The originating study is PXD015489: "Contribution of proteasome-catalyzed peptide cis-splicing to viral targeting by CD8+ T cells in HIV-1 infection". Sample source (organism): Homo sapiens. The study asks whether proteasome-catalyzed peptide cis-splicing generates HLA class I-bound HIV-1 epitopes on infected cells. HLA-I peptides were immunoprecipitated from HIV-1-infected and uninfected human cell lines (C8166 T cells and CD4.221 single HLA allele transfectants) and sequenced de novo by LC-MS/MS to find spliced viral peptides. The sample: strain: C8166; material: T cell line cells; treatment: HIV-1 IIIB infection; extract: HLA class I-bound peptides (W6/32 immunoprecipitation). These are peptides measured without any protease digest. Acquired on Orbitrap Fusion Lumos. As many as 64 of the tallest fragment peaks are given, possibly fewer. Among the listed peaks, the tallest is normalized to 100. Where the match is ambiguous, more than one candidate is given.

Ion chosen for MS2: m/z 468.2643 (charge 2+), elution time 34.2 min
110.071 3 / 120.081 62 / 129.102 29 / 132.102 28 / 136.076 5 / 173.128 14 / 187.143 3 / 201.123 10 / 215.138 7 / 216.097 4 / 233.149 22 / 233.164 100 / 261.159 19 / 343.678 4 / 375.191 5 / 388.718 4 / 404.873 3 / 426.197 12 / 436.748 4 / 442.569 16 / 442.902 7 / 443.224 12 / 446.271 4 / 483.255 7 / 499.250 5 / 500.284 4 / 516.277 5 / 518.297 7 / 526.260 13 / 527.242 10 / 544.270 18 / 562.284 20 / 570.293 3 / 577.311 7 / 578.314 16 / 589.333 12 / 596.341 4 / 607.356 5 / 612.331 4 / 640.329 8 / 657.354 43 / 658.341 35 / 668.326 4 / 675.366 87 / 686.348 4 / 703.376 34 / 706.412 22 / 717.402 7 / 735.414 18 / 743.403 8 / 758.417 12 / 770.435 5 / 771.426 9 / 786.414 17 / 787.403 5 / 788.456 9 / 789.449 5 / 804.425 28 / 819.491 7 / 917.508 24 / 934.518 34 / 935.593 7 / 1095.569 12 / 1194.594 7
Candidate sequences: {"FIKEANTL": "99%"}
PTMs: none
Formula: C43H70N10O13
Monoisotopic mass: 934.5124 Da
Error: +1.8 ppm
Intensity explained: 58%
Backbone bonds with an ion: 6 of 7
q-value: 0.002
Observed mass: 934.514 Da
Order not shown by the fragments: K3-E4
Peak annotations:
120.081  F immonium
132.102  y1+
215.138  y2-H2O+
216.097  int(NT)
233.149  y2+
233.164  a2+
261.159  b2+
343.678  b6-NH3++
443.224  int(KEAN)
500.284  b4-H2O+
518.297  b4+
589.333  b5+
657.354  y6-H2O+
658.341  y6-NH3+
675.366  y6+
686.348  b6-NH3+
703.376  b6+
770.435  y7-H2O+
771.426  y7-NH3+
786.414  b7-H2O+
787.403  b7-NH3+
788.456  y7+
804.425  b7+